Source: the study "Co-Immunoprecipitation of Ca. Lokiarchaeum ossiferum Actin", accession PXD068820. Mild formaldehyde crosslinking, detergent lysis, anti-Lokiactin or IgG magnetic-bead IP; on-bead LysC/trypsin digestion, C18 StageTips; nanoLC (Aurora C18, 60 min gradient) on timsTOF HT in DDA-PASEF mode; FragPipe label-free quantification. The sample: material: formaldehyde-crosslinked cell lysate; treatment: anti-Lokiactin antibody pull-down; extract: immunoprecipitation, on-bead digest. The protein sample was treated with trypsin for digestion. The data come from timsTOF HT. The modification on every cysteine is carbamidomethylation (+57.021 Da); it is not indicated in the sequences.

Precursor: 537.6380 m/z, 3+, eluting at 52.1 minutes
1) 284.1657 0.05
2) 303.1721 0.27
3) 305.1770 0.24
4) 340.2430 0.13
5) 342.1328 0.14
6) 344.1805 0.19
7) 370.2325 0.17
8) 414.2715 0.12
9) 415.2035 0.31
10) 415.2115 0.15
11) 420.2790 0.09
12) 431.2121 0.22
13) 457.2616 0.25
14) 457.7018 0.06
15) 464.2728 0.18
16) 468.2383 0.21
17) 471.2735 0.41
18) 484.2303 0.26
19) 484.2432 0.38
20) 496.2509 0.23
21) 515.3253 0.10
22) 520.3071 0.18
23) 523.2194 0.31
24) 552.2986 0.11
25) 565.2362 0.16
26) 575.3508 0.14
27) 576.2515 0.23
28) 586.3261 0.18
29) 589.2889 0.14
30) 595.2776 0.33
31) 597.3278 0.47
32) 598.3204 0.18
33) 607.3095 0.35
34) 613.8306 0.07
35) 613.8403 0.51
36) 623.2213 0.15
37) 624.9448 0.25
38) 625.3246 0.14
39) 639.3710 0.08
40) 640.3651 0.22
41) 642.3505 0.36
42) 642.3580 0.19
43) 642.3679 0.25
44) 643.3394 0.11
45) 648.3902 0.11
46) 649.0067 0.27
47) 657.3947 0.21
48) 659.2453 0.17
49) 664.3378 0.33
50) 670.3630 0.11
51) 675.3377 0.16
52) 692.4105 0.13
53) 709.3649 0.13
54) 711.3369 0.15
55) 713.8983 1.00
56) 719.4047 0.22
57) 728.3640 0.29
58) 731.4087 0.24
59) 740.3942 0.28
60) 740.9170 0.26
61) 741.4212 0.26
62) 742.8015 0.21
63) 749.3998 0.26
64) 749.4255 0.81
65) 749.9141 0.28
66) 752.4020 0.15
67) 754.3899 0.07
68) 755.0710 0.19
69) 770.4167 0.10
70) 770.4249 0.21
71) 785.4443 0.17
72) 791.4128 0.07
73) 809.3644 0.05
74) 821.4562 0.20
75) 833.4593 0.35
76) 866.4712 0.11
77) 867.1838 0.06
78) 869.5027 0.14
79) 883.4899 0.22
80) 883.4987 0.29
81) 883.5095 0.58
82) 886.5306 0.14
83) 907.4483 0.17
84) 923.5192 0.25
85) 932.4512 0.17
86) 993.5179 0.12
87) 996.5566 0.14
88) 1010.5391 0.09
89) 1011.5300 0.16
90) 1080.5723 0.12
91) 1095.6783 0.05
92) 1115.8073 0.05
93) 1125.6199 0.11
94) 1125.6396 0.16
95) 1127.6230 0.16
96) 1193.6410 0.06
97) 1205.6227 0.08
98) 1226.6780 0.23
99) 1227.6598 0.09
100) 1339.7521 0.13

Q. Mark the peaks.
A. 305.1770 is y3 | 642.3580 is y6 | 770.4167 is y7 | 883.4987 is y8 | 1125.6199 is y10 | 1226.6780 is y11 | 613.8403 is y11(2+) | 1339.7521 is y12 | 713.8983 is y13(2+) | 749.4255 is y14(2+) | 1193.6410 is b11 | 597.3278 is b11(2+) | 625.3246 is y6-17 | 752.4020 is y7-18 | 866.4712 is y8-17 | 740.9170 is y14-17(2+) | 344.1805 is int. LTE | 431.2121 is int. SLTE | 457.2616 is int. LTEL | 741.4212 is y14-17(2+)+i

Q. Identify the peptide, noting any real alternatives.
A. IASLTELLQSHIASK (secure)

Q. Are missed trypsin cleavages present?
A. No, none.

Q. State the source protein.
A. Gelsolin-like domain-containing protein (NEF87_003151, A0ABY6HTX3), residues 187 to 201.